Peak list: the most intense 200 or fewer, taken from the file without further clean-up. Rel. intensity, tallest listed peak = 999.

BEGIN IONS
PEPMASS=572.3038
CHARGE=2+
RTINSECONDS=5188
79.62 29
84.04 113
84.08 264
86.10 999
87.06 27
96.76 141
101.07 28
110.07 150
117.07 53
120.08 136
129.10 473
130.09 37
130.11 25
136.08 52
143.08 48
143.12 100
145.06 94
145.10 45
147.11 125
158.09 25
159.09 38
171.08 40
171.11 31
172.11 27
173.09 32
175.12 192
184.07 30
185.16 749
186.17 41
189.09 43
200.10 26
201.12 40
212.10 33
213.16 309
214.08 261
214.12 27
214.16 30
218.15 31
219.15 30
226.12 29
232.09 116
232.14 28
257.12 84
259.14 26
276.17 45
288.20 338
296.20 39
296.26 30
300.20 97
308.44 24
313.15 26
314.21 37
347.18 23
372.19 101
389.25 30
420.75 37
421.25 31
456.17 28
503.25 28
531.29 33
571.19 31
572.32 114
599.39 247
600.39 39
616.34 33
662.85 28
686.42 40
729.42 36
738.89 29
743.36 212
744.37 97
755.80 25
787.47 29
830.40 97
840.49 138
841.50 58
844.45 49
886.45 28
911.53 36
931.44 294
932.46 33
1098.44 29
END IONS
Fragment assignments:
- Q-NH3 immonium, 84.04
- L/I immonium, 86.10
- Q immonium, 101.07
- y1-NH3, 158.09
- int. TS-H2O, 171.08
- y1, 175.12
- a2, 185.16
- a2 isotope, 186.17
- int. TS, 189.09
- int. VT, 201.12
- b2, 213.16
- b2 isotope, 214.16
- y2, 288.20
- b3-H2O, 296.20
- b3, 314.21
- y6++, 372.19
- int. PDQD, 456.17
- y4, 531.29
- y6, 743.36
- y6 isotope, 744.37
- y7, 830.40
- y8, 931.44
Match: IVTSPDQDIR, 0.99
Modifications: none
Calculated monoisotopic mass: 1142.5932 Da
Explained intensity: 49%
Cleavages seen: 6 of 9
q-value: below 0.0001

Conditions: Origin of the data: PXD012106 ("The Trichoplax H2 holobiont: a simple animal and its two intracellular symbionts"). The sample originates from Trichoplax sp. H2. Recorded for this sample: material: whole animals. For digestion, trypsin was used. Instrument: Q Exactive; fragmentation: HCD.